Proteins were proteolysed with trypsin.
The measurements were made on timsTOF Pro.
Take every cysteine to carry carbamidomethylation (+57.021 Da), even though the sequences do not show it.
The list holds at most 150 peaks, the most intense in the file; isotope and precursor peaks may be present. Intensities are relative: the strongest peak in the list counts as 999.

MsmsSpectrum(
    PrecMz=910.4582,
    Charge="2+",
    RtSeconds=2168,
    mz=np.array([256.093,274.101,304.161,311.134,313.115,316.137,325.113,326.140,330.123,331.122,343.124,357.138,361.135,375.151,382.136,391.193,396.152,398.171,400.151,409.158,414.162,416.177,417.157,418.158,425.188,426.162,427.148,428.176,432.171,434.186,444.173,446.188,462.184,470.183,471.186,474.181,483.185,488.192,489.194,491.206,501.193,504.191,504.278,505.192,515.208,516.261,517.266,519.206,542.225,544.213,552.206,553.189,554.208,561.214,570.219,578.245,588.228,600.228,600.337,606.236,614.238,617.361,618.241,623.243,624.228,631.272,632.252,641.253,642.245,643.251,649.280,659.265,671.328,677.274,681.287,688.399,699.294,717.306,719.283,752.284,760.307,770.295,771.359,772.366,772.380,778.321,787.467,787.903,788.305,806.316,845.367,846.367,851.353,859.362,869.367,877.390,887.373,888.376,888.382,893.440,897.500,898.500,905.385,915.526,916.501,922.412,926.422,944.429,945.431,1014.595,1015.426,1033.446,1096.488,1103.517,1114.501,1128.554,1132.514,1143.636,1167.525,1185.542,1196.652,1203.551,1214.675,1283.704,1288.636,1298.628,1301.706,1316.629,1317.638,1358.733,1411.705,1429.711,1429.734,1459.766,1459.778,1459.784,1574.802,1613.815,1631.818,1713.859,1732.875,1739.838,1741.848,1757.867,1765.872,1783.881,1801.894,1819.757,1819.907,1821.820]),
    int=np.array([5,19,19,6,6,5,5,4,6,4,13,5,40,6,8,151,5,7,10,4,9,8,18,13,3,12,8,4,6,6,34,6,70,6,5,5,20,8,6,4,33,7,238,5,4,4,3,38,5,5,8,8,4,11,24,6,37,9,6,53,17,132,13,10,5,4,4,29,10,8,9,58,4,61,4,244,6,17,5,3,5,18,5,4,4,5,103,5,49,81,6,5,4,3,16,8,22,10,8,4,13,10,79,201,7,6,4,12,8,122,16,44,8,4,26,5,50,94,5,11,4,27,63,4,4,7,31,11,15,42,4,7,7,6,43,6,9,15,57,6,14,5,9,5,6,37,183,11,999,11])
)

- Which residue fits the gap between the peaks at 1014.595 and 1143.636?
  A gap of 129.041 fits glutamate (E), residue mass 129.043.

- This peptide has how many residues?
  The peptide has 18 residues.

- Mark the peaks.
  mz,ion
256.093,TGD-H2O internal
274.101,TGD internal
304.161,y2
331.122,GDTG internal
343.124,b4-H2O
361.135,b4
375.151,TGDT internal
391.193,y3
434.186,a5
444.173,b5-H2O
462.184,b5
501.193,b6-H2O
504.278,y4
519.206,b6
578.245,a7
588.228,b7-H2O
600.337,y5-NH3
606.236,b7
617.361,y5
649.280,a8
659.265,b8-H2O
677.274,b8
688.399,y6
778.321,a9
787.467,y7
787.903,y15²⁺
788.305,b9-H2O
806.316,b9
877.390,a10
887.373,b10-H2O
888.376,b10-H2O iso1
888.382,b10-H2O iso1
905.385,b10
915.526,y8
1014.595,y9
1015.426,b11-H2O
1033.446,b11
1114.501,b12-H2O
1132.514,b12
1143.636,y10
1185.542,b13-H2O
1203.551,b13
1214.675,y11
1283.704,y12-H2O
1288.636,a14
1298.628,b14-H2O
1301.706,y12
1316.629,b14
1317.638,b14 iso1
1358.733,y13
1411.705,b15-H2O
1429.711,b15
1459.778,y14
1574.802,y15
1613.815,y16-H2O
1631.818,y16
1732.875,y17
1819.907,precursor

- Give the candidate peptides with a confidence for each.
  STGDTGSAEVQVAILSER
Estimated confidence: confident, 99%

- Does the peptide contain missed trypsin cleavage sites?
  None were missed.

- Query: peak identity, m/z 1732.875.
  The ion y17 accounts for m/z 1732.875: the last 17 residues (TGDTGSAEVQVAILSER), charge 1+.